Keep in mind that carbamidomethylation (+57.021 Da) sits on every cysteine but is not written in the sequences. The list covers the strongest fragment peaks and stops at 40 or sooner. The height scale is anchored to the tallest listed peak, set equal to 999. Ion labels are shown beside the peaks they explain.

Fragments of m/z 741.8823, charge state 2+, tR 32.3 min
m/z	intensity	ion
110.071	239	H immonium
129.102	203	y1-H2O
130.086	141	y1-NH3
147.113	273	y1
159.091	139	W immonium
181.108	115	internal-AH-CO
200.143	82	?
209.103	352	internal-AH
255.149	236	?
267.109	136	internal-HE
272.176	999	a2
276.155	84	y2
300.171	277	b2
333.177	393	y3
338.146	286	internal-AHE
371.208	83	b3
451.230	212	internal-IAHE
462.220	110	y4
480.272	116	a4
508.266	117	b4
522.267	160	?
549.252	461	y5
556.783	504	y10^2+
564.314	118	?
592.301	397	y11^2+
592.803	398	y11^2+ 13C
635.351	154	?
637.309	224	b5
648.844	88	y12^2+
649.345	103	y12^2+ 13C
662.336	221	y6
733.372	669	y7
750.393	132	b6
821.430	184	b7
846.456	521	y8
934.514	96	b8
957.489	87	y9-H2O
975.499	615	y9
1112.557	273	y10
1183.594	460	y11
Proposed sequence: WIAHEIAISEGEK
Match confidence: high, 99%
Lower-ranked matches: none
Mods: none
Matched intensity: 93%
Bond coverage: 12 of 12
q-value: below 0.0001

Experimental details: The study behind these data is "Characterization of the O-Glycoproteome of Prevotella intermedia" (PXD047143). Sample: Prevotella intermedia ATCC 25611 = DSM 20706. Digested with trypsin. Acquired on Orbitrap Fusion Lumos.